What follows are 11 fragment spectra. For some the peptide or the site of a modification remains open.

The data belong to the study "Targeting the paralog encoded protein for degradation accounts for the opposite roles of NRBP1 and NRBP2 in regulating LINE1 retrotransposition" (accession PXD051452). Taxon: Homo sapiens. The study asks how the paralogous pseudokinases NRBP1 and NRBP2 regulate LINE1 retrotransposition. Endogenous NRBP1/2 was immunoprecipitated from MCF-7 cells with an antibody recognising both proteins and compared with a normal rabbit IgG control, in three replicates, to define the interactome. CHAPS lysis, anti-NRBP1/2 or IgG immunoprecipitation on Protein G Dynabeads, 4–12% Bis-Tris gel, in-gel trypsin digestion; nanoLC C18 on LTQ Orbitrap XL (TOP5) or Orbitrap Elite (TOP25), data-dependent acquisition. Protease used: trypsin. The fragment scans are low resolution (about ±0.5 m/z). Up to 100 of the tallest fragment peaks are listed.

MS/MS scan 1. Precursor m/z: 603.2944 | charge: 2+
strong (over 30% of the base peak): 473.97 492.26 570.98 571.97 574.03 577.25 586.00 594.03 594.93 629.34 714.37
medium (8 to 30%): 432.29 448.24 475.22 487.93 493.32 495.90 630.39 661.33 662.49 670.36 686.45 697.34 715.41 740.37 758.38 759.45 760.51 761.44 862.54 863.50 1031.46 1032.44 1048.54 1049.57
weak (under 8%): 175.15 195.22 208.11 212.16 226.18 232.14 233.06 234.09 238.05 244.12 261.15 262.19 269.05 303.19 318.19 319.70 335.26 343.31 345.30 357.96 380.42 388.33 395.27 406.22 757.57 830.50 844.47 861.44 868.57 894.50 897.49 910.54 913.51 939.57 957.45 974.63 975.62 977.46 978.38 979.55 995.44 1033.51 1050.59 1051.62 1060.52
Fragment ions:
175.15	y1 +R
232.14	y2 +G
395.27	y3 +Y
492.26	y4 +P
629.34	y5 +H
758.38	y6 +E
448.24	b4
577.25	b5 +E
714.37	b6 +H
487.93	b8++ +PY
1031.46	b9 +G
475.22	y4-NH3
740.37	y6-H2O
897.49	y7-NH3
1060.52	y8-NH3
697.34	b6-NH3
957.45	b8-NH3
594.03	precursor-H2O++
493.32	y4 isotope
630.39	y5 isotope
715.41	b6 isotope
759.45	y6 isotope
First choice: GAYREHPYGR (prob. 99%)
Protein's organism: Homo sapiens
Stretches of unproven order: G1-R4

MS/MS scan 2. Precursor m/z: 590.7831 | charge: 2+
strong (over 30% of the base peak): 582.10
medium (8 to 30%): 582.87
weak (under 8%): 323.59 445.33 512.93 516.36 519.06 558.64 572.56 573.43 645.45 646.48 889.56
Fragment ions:
445.33	y4
516.36	y5 +A
582.10	precursor-H2O++
First choice: QYEDEAAKAR (prob. 90%)
Protein's organism: Homo sapiens
Stretches of unproven order: Q1-E5, A7-R10

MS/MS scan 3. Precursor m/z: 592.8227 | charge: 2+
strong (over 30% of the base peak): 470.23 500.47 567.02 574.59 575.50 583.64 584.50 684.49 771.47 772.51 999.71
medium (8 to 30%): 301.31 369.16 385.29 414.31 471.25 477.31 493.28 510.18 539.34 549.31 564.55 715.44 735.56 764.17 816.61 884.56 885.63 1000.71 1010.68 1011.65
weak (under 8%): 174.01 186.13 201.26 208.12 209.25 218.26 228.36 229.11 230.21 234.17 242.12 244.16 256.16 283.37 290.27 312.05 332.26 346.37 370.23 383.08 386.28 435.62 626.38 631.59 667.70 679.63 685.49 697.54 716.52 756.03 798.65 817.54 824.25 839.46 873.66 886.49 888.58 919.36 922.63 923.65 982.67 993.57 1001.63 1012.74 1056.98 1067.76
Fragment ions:
369.16	y3 +GHR
470.23	y4 +T
684.49	y6 +TI
771.47	y7 +S
884.56	y8 +I
999.71	y9 +D
500.47	y9++
564.55	y10++ +K
186.13	b2 +GK
301.31	b3 +D
414.31	b4 +I
715.44	b7 +STI
816.61	b8 +T
873.66	b9 +G
1010.68	b10 +H
697.54	b7-H2O
798.65	b8-H2O
993.57	b10-NH3
685.49	y6 isotope
716.52	b7 isotope
772.51	y7 isotope
885.63	y8 isotope
1000.71	y9 isotope
1011.65	b10 isotope
First choice: GKDISTITGHR (prob. 99%)
Protein's organism: Homo sapiens
Stretches of unproven order: T6-I7

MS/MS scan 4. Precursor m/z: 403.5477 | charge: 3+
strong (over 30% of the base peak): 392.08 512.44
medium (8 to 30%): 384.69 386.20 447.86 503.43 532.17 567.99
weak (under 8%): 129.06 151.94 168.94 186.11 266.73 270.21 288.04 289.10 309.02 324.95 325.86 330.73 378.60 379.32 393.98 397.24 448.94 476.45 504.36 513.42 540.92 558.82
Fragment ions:
512.44	y9++
540.92	y10++ +G
186.11	b2 +QG
503.43	y9-H2O++
532.17	y10-H2O++ or y10-NH3++
First choice: QGYVLSSIEGR (prob. 80%)

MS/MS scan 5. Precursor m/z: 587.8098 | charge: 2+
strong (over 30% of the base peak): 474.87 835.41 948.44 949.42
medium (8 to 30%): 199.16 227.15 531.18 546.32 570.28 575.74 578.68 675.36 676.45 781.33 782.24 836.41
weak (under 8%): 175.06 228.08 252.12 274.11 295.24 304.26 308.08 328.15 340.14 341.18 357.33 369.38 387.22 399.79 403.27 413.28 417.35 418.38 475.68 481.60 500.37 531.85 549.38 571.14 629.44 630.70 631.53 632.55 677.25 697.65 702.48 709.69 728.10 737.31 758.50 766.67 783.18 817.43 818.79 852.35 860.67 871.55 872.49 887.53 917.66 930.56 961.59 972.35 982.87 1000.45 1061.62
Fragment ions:
304.26	y2 +ER
417.35	y3 +L
546.32	y4 +E
675.36	y5 +E
835.41	y6 +C[Carbamidomethyl]
948.44	y7 +L
474.87	y7++
1061.62	y8 +L
531.18	y8++
227.15	b2 +LL
340.14	b3 +L
500.37	b4 +C[Carbamidomethyl]
629.44	b5 +E
758.50	b6 +E
871.55	b7 +L
1000.45	b8 +E
817.43	y6-H2O
199.16	a2
578.68	precursor-H2O++
676.45	y5 isotope
836.41	y6 isotope
949.42	y7 isotope
First choice: LLLC[Carbamidomethyl]EELER (prob. 99%)
Protein's organism: Homo sapiens
Stretches of unproven order: none

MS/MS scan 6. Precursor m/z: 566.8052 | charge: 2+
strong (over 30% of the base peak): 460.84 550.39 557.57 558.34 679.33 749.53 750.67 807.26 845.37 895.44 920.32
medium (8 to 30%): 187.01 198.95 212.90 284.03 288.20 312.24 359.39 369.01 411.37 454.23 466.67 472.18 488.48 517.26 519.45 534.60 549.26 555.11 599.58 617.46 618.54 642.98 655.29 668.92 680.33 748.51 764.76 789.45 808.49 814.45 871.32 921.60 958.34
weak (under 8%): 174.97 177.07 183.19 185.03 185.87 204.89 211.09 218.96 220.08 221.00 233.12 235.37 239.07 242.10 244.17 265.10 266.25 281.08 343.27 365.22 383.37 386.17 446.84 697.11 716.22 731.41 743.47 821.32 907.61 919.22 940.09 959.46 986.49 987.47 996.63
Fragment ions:
174.97	y1 +R
288.20	y2 +L
550.39	y4 +M[Oxidation]D
679.33	y5 +E
807.26	y6 +Q
920.32	y7 +I
460.84	y7++
517.26	y8++ +L
212.90	b2 +VL
454.23	b4 +IQ
845.37	b7 +EM[Oxidation]D
958.34	b8 +L
386.17	y3-NH3
185.03	a2
557.57	precursor-H2O++
680.33	y5 isotope
959.46	b8 isotope
First choice: VLIQEM[Oxidation]DLR (prob. 99%)
Protein's organism: Homo sapiens
Stretches of unproven order: M6-D7

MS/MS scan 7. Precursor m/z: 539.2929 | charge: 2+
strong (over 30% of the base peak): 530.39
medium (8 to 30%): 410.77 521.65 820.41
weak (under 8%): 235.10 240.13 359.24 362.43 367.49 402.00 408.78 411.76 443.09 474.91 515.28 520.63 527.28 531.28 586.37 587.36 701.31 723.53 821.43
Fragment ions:
359.24	y3 +SPR
515.28	y5 +GV
586.37	y6 +A
723.53	y7 +H
820.41	y8 +P
410.77	y8++
474.91	y9++ +K
240.13	b2-H2O
701.31	b7-H2O
530.39	precursor-H2O++
587.36	y6 isotope
821.43	y8 isotope
First choice: EKPHAGVSPR (prob. 99%)
Protein's organism: Homo sapiens
Stretches of unproven order: G6-V7, S8-R10

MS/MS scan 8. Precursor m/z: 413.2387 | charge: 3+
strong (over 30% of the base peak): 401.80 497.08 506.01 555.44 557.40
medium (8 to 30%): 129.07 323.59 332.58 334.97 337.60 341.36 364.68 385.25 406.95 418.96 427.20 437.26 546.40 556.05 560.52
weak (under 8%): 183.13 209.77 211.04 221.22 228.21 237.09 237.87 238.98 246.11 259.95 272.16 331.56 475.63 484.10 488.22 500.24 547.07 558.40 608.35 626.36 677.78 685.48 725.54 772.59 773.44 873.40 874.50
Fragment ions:
272.16	y2 +PR
385.25	y3 +L
500.24	y4 +D
557.40	y5 +G
685.48	y6 +K
772.59	y7 +S
873.40	y8 +T
437.26	y8++
506.01	y9++ +H
337.60	y9+++
555.44	y10++ +V
228.21	b2 +KV
183.13	b3++ +H
341.36	b6++ +TSK
427.20	b8++ +GD
484.10	b9++ +L
546.40	y10-H2O++
211.04	b2-NH3
332.58	b6-H2O++ or b6-NH3++
558.40	y5 isotope
874.50	y8 isotope
First choice: KVHTSKGDLPR (prob. 99%)
Protein's organism: Homo sapiens
Stretches of unproven order: P10-R11

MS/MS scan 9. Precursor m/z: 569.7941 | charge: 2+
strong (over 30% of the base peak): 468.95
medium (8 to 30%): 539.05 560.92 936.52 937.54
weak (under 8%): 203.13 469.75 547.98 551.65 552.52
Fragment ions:
936.52	y8
468.95	y8++
203.13	b2 +TT
560.92	precursor-H2O++
937.54	y8 isotope
First choice: TTPFM[Oxidation]GIIDK (prob. 60%)

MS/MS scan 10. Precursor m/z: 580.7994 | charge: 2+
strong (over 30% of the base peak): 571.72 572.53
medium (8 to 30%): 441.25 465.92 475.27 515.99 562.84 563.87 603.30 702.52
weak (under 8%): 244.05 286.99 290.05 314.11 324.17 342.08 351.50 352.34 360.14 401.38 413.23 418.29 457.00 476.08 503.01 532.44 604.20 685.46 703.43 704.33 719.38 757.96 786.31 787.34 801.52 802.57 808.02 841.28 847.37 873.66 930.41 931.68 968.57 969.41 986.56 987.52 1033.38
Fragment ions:
418.29	y3 +KDR
475.27	y4 +G
603.30	y5 +Q
702.52	y6 +V
801.52	y7 +V
930.41	y8 +E
465.92	y8++
360.14	b3 +ETE
986.56	b9
342.08	b3-H2O
441.25	b4-H2O
968.57	b9-H2O
571.72	precursor-H2O++
476.08	y4 isotope
604.20	y5 isotope
703.43	y6 isotope
802.57	y7 isotope
First choice: ETEVVQGKDR (prob. 99%)
Protein's organism: Homo sapiens
Stretches of unproven order: E1-T2, K8-D9

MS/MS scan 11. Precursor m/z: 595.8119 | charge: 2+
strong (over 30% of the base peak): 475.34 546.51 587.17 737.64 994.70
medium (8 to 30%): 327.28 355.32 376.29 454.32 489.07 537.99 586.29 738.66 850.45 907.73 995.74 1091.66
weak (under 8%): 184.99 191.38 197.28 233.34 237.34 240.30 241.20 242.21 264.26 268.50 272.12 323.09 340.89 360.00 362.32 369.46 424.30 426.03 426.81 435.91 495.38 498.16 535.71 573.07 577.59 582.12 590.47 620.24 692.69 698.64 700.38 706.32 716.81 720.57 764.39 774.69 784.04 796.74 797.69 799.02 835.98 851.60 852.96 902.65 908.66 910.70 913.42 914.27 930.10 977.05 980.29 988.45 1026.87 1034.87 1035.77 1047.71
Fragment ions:
376.29	y3 +NSR
475.34	y4 +V
590.47	y5 +D
737.64	y6 +F
850.45	y7 +I
426.03	y7++
907.73	y8 +G
994.70	y9 +S
1091.66	y10 +P
546.51	y10++
197.28	b2 +VP
454.32	b5 +SGI
489.07	y9-H2O++
797.69	b8-H2O
587.17	precursor-H2O++
738.66	y6 isotope
851.60	y7 isotope
908.66	y8 isotope
995.74	y9 isotope
First choice: VPSGIFDVNSR (prob. 99%)
Protein's organism: Homo sapiens
Stretches of unproven order: N9-R11